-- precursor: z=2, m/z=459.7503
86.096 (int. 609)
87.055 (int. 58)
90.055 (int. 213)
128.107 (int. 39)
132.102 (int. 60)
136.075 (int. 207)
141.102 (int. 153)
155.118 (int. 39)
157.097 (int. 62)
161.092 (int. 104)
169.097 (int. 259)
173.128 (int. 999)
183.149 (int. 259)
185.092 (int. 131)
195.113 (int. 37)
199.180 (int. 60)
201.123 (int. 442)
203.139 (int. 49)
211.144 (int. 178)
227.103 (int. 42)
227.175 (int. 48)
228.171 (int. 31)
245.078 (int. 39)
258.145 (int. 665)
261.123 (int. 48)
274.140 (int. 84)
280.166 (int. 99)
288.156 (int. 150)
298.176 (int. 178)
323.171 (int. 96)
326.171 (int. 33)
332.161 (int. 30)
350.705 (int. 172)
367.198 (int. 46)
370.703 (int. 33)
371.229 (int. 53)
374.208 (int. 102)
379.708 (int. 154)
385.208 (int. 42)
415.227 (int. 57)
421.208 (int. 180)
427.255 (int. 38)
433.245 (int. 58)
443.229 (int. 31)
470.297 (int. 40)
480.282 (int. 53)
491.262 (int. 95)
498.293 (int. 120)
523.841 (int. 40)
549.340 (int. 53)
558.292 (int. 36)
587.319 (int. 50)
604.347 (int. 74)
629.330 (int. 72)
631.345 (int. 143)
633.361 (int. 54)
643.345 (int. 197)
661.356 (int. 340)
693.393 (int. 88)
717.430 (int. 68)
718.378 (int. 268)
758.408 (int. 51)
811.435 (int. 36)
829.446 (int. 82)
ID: SLSPIYPAA (firm, 99%)
Monoisotopic mass: 917.4858 Da
Precursor mass error: +0.2 ppm
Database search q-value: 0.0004
Protein: DNA ligase 1 (LIG1, P18858)
Location: 850-858
Taxon: Homo sapiens
Order not fixed by the main ion series: S1-L2
Fragment ions:
* 86.096 = imm. L/I
* 90.055 = y(1)
* 136.075 = imm. Y
* 141.102 = int(PA-CO)
* 157.097 = int(SP-CO)
* 161.092 = y(2)
* 169.097 = int(PA)
* 173.128 = a(2)
* 183.149 = int(PI-CO)
* 185.092 = int(SP)
* 201.123 = b(2)
* 211.144 = int(PI)
* 258.145 = y(3)
* 261.123 = int(YP)
* 280.166 = int(LSP-H2O)
* 288.156 = b(3)
* 298.176 = int(LSP)
* 332.161 = int(YPA)
* 367.198 = b(4)-H2O
* 374.208 = int(PIY)
* 385.208 = b(4)
* 421.208 = y(4)
* 470.297 = a(5)
* 480.282 = b(5)-H2O
* 498.293 = b(5)
* 631.345 = y(6)
* 633.361 = a(6)
* 643.345 = b(6)-H2O
* 661.356 = b(6)
* 718.378 = y(7)
* 758.408 = b(7)
* 811.435 = b(8)-H2O
* 829.446 = b(8)

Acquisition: organism=Homo sapiens. Experimental condition: run type: fraction series; strain: SK-N-MC expressing HLA-A*02:01; material: cells; health: Ewing sarcoma; treatment: interferon gamma; dose: 100 IU/mL; time: 24 h; extract: HLA class I peptides (bb7.2 immunoprecipitation); fraction: 7. A protease was not used on the sample before the peptides were measured. Precursors were fragmented using HCD; instrument: Orbitrap Fusion.